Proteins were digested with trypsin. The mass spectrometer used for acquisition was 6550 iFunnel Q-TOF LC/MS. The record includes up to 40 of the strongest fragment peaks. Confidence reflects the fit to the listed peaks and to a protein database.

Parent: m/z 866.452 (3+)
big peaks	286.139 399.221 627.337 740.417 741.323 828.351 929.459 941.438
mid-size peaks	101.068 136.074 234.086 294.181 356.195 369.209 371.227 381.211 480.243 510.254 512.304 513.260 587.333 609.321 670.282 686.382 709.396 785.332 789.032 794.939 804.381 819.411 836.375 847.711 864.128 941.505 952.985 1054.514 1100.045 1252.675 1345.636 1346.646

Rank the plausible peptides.
GDLLIDIGSGPTIYQLLSAC[+57.0215]ESFK
Match confidence: fairly high, 90%
Competing matches: none in contention

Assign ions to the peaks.
136.07 is Y immonium; 286.14 is b3; 294.18 is y2; 369.21 is int GPTI; 371.23 is a4; 381.21 is y3; 399.22 is b4; 510.25 is y4; 512.30 is b5; 609.32 is b6-18; 627.34 is b6; 670.28 is y5; 740.42 is b7; 741.32 is y6; 828.35 is y7; 929.46 is y17^2; 941.44 is y8; 941.51 is b10; 1054.51 is y9; 1100.05 is y20^2; 1252.68 is b13; 1345.64 is y11; 1346.65 is y11 M+1

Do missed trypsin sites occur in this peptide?
No, none.

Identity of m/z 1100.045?
You are looking at y20^2 at m/z 1100.045, which corresponds to the last 20 residues (IDIGSGPTIYQLLSACESFK), charge 2+.